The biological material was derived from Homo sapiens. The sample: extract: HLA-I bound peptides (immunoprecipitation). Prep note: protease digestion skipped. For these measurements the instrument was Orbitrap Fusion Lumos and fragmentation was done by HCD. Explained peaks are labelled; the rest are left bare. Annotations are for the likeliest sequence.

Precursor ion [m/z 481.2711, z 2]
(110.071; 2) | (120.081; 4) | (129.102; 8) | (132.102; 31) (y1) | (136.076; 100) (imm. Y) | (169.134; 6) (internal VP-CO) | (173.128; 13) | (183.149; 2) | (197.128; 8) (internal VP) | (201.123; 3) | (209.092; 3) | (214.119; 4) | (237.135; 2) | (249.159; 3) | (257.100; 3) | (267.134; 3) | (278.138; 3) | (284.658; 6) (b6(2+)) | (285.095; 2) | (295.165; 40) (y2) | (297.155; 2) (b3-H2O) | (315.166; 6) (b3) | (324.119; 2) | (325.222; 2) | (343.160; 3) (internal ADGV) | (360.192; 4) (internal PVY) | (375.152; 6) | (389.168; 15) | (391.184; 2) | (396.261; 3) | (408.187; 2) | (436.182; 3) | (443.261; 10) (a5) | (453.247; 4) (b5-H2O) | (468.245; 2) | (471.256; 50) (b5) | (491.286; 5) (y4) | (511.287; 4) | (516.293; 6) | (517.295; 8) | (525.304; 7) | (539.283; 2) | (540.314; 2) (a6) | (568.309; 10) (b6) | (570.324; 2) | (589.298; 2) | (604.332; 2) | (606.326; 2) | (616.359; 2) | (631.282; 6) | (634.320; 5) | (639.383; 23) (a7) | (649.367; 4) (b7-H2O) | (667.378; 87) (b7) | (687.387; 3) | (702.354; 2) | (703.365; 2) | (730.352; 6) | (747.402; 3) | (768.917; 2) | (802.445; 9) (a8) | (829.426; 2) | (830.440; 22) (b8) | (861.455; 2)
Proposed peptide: KADGVPVYL (confident)
Formula: C45H72N10O13 | Error: -0.4 ppm | Intensity explained: 73% | Bond coverage: 5 of 8 | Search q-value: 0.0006 | Protein: Cytochrome c oxidase subunit 7A2-like, mitochondrial (COX7A2L, O14548) | Location: 69-77 | Residues the ladder does not order: K1-D3, G4-V5